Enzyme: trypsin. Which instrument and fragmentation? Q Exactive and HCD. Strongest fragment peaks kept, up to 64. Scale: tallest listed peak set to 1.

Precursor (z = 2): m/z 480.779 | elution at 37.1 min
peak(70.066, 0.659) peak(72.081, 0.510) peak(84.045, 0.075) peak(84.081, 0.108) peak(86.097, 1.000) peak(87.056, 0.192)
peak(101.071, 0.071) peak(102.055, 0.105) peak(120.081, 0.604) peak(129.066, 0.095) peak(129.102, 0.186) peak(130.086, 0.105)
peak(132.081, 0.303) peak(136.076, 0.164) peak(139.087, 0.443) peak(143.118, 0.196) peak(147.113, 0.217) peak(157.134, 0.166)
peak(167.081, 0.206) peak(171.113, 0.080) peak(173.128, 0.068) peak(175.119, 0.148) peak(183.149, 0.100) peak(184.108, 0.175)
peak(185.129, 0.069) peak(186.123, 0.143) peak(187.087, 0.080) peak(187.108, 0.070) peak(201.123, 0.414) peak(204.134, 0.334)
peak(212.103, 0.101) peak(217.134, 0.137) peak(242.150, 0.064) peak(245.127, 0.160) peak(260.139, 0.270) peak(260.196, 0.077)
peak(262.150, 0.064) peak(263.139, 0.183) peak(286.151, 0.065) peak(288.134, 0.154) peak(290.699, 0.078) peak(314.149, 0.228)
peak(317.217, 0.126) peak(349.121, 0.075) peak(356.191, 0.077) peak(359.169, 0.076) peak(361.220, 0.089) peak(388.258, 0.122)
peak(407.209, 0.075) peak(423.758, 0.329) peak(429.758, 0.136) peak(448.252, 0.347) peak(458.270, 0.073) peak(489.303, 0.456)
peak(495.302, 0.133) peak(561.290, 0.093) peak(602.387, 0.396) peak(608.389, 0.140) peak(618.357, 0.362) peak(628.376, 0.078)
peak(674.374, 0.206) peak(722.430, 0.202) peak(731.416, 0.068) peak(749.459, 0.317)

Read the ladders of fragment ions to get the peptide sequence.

The precursor ion (m/z 480.779, charge 2+) has a neutral mass of 959.543 Da.

From a start of water plus a proton (19.018), the y ions read from the C-terminal end:
y1 147.113: +128.095 = K
y2 204.134: +57.021 = G
y3 317.217: +113.083 = L/I
y4 388.258: +71.041 = A
y5 489.303: +101.045 = T
y6 602.387: +113.084 = L/I
y7 749.459: +147.072 = F
Last y ion to whole peptide (MH+): 211.09 = a gap that may be N + P (this step gives no order)

b series, read from the N-terminus, starting from a proton (1.007):
b2 212.103: +211.096 = a gap that may be N + P (this step gives no order)
b3 359.169: +147.066 = F

Combined: {211.096}FLTALGK. These steps give only the mass of each gap. Each L may be isoleucine.

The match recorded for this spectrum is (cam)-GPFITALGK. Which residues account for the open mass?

- (cam)-GP: calculated 211.096, observed 211.096
Its calculated mass is 959.544 Da, and the precursor gives 959.543.

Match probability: 0.90
Assignments: 70.07 [imm(P)]; 84.08 [imm(K-NH3)]; 86.10 [imm(L/I)]; 87.06 [a1]; 120.08 [imm(F)]; 129.10 [y1-H2O]; 130.09 [y1-NH3]; 143.12 [LG-CO internal]; 147.11 [y1]; 157.13 [AL-CO internal]; 171.11 [LG internal]; 184.11 [a2]; 185.13 [AL internal]; 186.12 [y2-H2O]; 187.11 [y2-NH3]; 204.13 [y2]; 212.10 [b2]; 217.13 [PF-CO internal]; 242.15 [ALG internal]; 245.13 [PF internal]; 317.22 [y3]; 359.17 [b3]; 388.26 [y4]; 423.76 [y8++]; 489.30 [y5]; 602.39 [y6]; 749.46 [y7]